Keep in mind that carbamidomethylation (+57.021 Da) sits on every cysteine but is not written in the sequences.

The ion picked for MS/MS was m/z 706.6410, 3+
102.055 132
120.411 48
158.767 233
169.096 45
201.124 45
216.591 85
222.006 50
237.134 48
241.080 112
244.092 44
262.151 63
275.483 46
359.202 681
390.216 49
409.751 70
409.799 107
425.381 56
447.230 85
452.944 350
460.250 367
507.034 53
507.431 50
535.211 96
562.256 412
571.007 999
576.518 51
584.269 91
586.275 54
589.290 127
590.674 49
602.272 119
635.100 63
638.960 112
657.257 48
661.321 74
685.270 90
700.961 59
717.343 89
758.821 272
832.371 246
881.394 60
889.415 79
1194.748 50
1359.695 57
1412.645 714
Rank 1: LSEGSQPAEEEEDQETPSR (90%)
Chemical formula: C84H132N24O40; Theoretical neutral mass: 2116.9033 Da; Intensity explained: 34%; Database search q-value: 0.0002; Protein match: Apoptotic chromatin condensation inducer in the nucleus (ACIN1, Q9UKV3); Residues: 239-257
Peak labels: 102.055 (imm E), 201.124 (b2), 262.151 (y2), 359.202 (y3), 460.250 (y4), 584.269 (b6-18), 589.290 (y5), 602.272 (b6), 700.961 (precursor-17^3), 717.343 (y6), 758.821 (y13^2), 832.371 (y7), 881.394 (b9-18)

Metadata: Species sampled: Homo sapiens. Conditions of this sample: strain: HCT116; material: cells; treatment: DSP crosslinking; extract: immunoprecipitation, on-bead tryptic digest. The protein sample was treated with trypsin for digestion. Instrument: Q Exactive Plus. These are deconvoluted peaks, so an ion of higher charge, the precursor included, can appear at its 1+ m/z.